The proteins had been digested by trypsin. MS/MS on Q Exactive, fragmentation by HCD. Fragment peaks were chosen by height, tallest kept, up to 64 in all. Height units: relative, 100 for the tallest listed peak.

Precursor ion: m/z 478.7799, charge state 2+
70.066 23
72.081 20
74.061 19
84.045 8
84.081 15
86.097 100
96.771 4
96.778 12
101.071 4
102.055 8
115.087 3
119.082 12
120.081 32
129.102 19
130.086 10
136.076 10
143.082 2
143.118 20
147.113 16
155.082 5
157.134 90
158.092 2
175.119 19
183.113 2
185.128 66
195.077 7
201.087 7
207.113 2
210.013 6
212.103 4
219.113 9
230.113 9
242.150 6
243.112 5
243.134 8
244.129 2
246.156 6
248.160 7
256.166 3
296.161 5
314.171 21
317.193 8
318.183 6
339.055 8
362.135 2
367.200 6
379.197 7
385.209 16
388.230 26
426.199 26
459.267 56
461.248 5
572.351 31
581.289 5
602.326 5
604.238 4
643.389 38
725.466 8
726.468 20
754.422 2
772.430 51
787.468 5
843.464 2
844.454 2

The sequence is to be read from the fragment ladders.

For the precursor at m/z 478.7799 in charge state 2+, the neutral mass is 955.545 Da.

The y-ion series, read from the C-terminus, with a start of 19.018 (water plus a proton):
y1 175.119: +156.101 = R
y2 246.156: +71.037 = A
y3 317.193: +71.037 = A
y4 388.230: +71.037 = A
y5 459.267: +71.037 = A
y6 572.351: +113.084 = L/I
y7 643.389: +71.038 = A
y8 772.430: +129.041 = E
From: last y ion; to: whole peptide (MH+); difference: 184.12 = tentatively A + L/I, order unknown

For the b series, read from the N-terminus and start from a proton (1.007):
b2 185.128: +184.121 = tentatively A + L/I, order unknown
b3 314.171: +129.043 = E
b4 385.209: +71.038 = A

Sequence with mass gaps: (184.121 Da)EALAAAAR. Read L as L or I.

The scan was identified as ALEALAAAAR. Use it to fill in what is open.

Gap 184.121 -> AL (184.121)
Peptide mass: 955.545 Da (calculated).

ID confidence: 99%
Fragment annotation: y_1 at 175.12 | y_2 at 246.16 | y_3 at 317.19 | y_4 at 388.23 | y_5 at 459.27 | y_6 at 572.35 | y_7 at 643.39 | y_8 at 772.43 | b_2 at 185.13 | b_3 at 314.17 | b_4 at 385.21 | y_1-NH3 at 158.09 | y_8-H2O at 754.42 | b_3-H2O at 296.16 | b_4-H2O at 367.20 | a_2 at 157.13 | internal-AA-CO at 115.09 | internal-AA at 143.08 | internal-EA at 201.09 | internal-LE at 243.13 | internal-ALA at 256.17 | imm. E-H2O at 84.05 | imm. L/I at 86.10 | imm. E at 102.06